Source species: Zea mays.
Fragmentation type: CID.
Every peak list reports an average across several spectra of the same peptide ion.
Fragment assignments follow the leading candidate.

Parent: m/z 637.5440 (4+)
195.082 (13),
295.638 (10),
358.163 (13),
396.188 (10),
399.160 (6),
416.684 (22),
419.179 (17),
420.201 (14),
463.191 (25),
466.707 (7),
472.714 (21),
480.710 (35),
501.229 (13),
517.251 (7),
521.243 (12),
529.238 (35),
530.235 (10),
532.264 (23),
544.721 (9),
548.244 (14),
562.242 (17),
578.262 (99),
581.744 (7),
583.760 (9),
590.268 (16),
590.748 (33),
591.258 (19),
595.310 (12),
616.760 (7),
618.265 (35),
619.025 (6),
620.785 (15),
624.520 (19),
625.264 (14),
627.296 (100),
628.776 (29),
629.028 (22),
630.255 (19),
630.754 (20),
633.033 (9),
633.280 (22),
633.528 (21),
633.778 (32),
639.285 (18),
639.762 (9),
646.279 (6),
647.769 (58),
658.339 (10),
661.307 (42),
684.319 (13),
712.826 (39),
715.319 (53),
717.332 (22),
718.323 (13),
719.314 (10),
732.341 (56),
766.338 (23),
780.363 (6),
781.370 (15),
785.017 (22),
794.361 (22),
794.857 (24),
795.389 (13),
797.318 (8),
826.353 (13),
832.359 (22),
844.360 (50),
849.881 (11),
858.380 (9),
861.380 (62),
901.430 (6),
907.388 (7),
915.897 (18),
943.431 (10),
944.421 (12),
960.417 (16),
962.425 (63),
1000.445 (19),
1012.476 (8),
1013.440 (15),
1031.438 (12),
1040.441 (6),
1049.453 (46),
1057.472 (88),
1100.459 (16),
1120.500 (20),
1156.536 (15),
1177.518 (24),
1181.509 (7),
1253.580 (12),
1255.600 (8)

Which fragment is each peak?
420.201 [y4] | 521.243 [y5 +T] | 578.262 [y6 +G] | 715.319 [y7 +H] | 358.163 [y7^2+] | 844.360 [y8 +E] | 943.431 [y9 +V] | 1000.445 [y10 +G] | 1057.472 [y11 +G] | 529.238 [y11^2+] | 1156.536 [y12 +V] | 1253.580 [y13 +P] | 627.296 [y13^2+] | 684.319 [y14^2+ +N] | 712.826 [y15^2+ +G] | 794.361 [y16^2+ +Y] | 858.380 [y17^2+ +Q] | 915.897 [y18^2+ +D] | 785.017 [y24^3+] | 195.082 [b2 +GH] | 618.265 [b7] | 717.332 [b8 +V] | 832.359 [b9 +D] | 416.684 [b9^2+] | 960.417 [b10 +Q] | 480.710 [b10^2+] | 562.242 [b11^2+ +Y] | 590.748 [b12^2+ +G] | 647.769 [b13^2+ +N] | 826.353 [y8-H2O] | 1040.441 [y11-NH3] | 849.881 [y17-NH3^2+] | 907.388 [y18-NH3^2+] | 463.191 [b6-H2O] | 581.744 [b12-H2O^2+] | 590.268 [a7] | 633.033 [p-H2O^4+] | 633.280 [p-NH3^4+] | 591.258 [b12^2+ 13C] | 633.528 [p-NH3^4+ 13C] | 633.778 [p-NH3^4+ 13C2] | 718.323 [b8 13C] | 794.857 [y16^2+ 13C]

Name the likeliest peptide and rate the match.
GHGATGHVDQYGNPVGGVEHGTGGMR
ID confidence: very high
Runners-up: none found